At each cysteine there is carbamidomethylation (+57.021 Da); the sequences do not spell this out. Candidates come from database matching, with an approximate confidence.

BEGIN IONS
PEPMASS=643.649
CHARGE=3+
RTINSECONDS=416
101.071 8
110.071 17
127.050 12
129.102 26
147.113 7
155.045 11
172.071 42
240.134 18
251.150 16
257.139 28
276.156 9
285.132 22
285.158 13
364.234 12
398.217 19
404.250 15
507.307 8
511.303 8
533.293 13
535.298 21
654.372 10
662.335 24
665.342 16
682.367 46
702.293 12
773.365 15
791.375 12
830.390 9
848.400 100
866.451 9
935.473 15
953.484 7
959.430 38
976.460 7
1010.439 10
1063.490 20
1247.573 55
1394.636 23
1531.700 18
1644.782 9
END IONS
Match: GNLLHFPSSQGEEEKEK
Posterior probability: 99%
Other contenders: none
PTMs: none | Bond coverage: 14 of 16 | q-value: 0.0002 | Precursor neutral mass: 1927.925 Da | Stretches of unproven order: G1-N2, P7-S8
Fragment assignments:
y7	848.40
y11	1247.57
b6	682.37
b2	172.07
y8-17	959.43
internal HF-28	257.14
y1-18	129.10
y5	662.34
y12	1394.64
internal HF	285.13
b5	535.30
y9	1063.49
internal LHF	398.22
y13	1531.70
H immonium	110.07
internal LH	251.15
b6-17	665.34
y3	404.25
b9-18	935.47
y6-18	773.37
y4	533.29
b3	285.16
internal LLH	364.23
y6	791.38
b2-17	155.05
a6	654.37
b8	866.45
y14	1644.78
y2	276.16
y7-18	830.39
Q immonium	101.07
internal LLHF	511.30
a5	507.31
b9	953.48
y1	147.11
y8	976.46

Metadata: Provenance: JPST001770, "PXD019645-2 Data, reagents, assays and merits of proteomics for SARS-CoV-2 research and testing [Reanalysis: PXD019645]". The enzyme used for digestion was trypsin. Instrument = Orbitrap Fusion Lumos.